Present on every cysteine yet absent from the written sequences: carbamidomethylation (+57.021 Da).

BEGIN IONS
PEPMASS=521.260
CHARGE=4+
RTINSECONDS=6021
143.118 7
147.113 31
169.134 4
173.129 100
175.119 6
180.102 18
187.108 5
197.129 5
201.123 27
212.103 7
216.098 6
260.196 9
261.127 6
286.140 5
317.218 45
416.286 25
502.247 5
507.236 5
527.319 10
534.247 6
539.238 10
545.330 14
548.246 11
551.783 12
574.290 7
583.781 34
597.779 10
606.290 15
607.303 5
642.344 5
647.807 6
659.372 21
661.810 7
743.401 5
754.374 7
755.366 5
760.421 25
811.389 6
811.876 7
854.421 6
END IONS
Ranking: unassigned

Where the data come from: This one is from Rattus norvegicus. The protease here was trypsin. Fragmentation was carried out by HCD, with Q Exactive as the instrument.